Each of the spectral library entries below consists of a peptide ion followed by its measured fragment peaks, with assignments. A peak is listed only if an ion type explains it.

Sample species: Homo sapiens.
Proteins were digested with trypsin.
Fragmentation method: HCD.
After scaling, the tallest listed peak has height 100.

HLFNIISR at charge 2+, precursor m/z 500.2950
110.07 53 imm(H)
112.09 2 imm(R-NH3)
120.08 15 imm(F)
158.09 4 y1-NH3
173.13 4 internal-IS-CO
175.12 20 y1
183.11 1 internal-IS-H2O
200.14 4 internal-NI-CO
201.13 4 internal-IS
223.16 53 a2
228.14 3 internal-NI
234.13 2 internal-FN-CO
245.13 3 y2-NH3
251.15 46 b2
262.12 3 internal-FN
262.15 3 y2
358.21 3 y3-NH3
380.21 10 b3-H2O
491.29 7 prec-H2O++
602.37 18 y5
625.35 3 b5
749.44 100 y6
862.52 42 y7
Probability: 0.99